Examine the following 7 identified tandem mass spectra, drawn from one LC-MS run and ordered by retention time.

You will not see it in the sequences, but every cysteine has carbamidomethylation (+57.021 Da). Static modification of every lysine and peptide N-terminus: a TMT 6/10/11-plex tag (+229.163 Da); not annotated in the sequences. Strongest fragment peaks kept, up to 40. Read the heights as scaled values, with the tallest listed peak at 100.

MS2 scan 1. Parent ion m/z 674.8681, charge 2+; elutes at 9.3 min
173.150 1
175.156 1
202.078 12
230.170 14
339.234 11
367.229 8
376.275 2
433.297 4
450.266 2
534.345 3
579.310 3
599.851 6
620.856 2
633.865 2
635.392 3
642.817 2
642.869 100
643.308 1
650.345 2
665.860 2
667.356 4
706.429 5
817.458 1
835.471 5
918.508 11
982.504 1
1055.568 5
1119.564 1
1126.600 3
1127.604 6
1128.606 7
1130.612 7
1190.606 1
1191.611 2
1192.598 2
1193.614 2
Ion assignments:
- 230.170: tag ion
- 339.234: a1
- 367.229: b1
- 376.275: y1
- 433.297: y2
- 450.266: b2-CH4SO
- 534.345: y3
- 579.310: b3-CH4SO
- 635.392: y4
- 642.869: prec-CH4SO++
- 643.308: b3
- 650.345: b4-CH4SO
- 665.860: prec-H2O++
- 706.429: y5
- 817.458: y6-H2O
- 835.471: y6
- 918.508: y7-CH4SO
- 982.504: y7
Best hit: HM[Oxidation]EATTGK
Assignment confidence: 99%
Modifications: oxidation on M2

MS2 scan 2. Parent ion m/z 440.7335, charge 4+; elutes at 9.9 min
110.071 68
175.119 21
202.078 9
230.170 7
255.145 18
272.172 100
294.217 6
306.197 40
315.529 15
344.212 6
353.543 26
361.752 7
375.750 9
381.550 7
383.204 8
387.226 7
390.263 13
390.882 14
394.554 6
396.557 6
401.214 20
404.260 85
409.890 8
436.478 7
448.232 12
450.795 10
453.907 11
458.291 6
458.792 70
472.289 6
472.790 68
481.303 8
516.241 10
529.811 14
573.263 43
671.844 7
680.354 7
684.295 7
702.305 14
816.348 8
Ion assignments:
- 110.071: imm H
- 175.119: y1
- 230.170: tag ion
- 255.145: y2-NH3
- 272.172: y2
- 294.217: b1++
- 315.529: b4+++
- 353.543: b5+++
- 375.750: b2++
- 383.204: y3-H2O
- 396.557: b6+++
- 401.214: y3
- 404.260: b3++
- 436.478: prec-NH3++++
- 453.907: b8+++
- 472.790: b4++
- 516.241: y4
- 529.811: b5++
- 573.263: y5
- 671.844: b8-NH3++
- 680.354: b8++
- 684.295: y6-H2O
- 702.305: y6
- 816.348: y7
Best hit: KYGHNEGDEPR
Assignment confidence: 99%
Modifications: only the fixed ones

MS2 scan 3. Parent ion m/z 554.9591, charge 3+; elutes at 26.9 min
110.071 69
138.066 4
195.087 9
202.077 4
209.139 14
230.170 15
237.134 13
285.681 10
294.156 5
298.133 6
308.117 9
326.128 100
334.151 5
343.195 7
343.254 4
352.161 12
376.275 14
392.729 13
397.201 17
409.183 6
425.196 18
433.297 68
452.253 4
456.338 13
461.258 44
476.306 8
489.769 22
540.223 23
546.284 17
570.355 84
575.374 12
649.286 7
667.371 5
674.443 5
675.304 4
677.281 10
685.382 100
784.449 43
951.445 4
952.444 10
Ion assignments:
- 230.170: tag ion
- 476.306: b2
- 575.374: b3
- 674.443: b4
- 675.304: y5
Best hit: VFVVEGQQENER
Assignment confidence: 90%
Modifications: only the fixed ones

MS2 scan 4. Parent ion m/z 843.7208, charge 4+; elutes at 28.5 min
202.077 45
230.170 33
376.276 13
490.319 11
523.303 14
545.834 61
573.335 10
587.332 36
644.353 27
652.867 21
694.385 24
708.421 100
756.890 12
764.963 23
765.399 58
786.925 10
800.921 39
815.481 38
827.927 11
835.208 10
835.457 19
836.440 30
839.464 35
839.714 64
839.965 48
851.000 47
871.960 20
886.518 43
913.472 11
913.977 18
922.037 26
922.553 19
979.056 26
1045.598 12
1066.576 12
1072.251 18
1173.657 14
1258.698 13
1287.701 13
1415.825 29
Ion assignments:
- 230.170: tag ion
- 376.276: y1
- 490.319: y2
- 523.303: b7++
- 545.834: y5++
- 587.332: b8++
- 644.353: b9++
- 708.421: y8++
- 756.890: b11-NH3++
- 764.963: y9++
- 765.399: b11++
- 800.921: b12++
- 815.481: y10++
- 827.927: b13-NH3++
- 836.440: b13++
- 839.464: prec-NH3++++
- 839.714: prec-NH3++++ M+1
- 839.965: prec-NH3++++ M+2
- 851.000: y11++
- 871.960: b14++
- 886.518: y12++
- 913.472: b15-H2O++
- 913.977: b15-NH3++
- 922.037: y13++
- 979.056: y14++
- 1045.598: b7
- 1173.657: b8
- 1287.701: b9
- 1415.825: y8
Best hit: YRPTNALQNQNAAATLPLDKNENK
Assignment confidence: 99%
Modifications: only the fixed ones

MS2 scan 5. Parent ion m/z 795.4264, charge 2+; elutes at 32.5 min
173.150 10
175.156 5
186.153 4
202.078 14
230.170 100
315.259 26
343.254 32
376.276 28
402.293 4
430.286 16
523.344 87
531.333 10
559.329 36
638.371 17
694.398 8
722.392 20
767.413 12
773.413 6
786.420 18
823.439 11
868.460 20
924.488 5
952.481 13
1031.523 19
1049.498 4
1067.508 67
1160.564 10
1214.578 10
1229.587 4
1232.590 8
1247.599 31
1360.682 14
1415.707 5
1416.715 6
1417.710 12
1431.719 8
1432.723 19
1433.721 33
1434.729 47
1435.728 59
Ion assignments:
- 230.170: tag ion
- 315.259: a1
- 343.254: b1
- 376.276: y1
- 402.293: a2
- 430.286: b2
- 523.344: y2
- 531.333: a3
- 559.329: b3
- 638.371: y3
- 694.398: a4
- 722.392: b4
- 767.413: y4
- 786.420: prec-H2O++
- 823.439: b5
- 868.460: y5
- 924.488: a6
- 952.481: b6
- 1031.523: y6
- 1049.498: b7-H2O
- 1067.508: b7
- 1160.564: y7
- 1214.578: b8
- 1229.587: y8-H2O
- 1247.599: y8
Best hit: LSEYTEDFK
Assignment confidence: 99%
Modifications: only the fixed ones

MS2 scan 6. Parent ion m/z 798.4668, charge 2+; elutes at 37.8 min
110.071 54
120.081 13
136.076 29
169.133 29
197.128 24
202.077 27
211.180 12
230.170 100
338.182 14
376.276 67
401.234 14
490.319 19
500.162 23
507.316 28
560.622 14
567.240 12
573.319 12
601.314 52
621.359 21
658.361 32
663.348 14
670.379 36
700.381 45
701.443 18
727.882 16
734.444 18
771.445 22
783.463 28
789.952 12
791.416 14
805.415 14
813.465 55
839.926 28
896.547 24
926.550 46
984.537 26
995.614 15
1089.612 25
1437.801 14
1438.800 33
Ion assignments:
- 136.076: imm Y
- 230.170: tag ion
- 376.276: y1
- 401.234: b2
- 507.316: y2
- 573.319: a4
- 601.314: b4
- 670.379: y3
- 700.381: b5
- 783.463: y4
- 789.952: prec-NH3++
- 813.465: b6
- 896.547: y5
- 926.550: b7
- 995.614: y6
- 1089.612: b8
Best hit: GNAEVLLYMK
Assignment confidence: 99%
Modifications: only the fixed ones

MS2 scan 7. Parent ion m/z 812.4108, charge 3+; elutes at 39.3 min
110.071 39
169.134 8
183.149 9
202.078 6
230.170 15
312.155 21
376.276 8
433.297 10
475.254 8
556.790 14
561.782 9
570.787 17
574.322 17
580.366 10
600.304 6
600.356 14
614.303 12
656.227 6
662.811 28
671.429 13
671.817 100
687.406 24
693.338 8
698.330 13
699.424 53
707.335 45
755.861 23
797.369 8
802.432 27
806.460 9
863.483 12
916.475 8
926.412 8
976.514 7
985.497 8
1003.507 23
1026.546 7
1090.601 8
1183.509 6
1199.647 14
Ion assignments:
- 230.170: tag ion
- 376.276: y1
- 433.297: y2
- 580.366: y3
- 797.369: b5
- 806.460: y5
- 863.483: y6
- 926.412: b6
- 1026.546: y7
- 1183.509: b8
Best hit: M[Oxidation]GFSEEEQLLYGPEFGK
Assignment confidence: 90%
Modifications: oxidation on M1

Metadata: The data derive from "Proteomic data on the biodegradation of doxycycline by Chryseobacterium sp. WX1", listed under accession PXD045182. Organism: Chryseobacterium sp. P567. For digestion, trypsin was used. Run on Orbitrap Exploris 480, fragmented with HCD.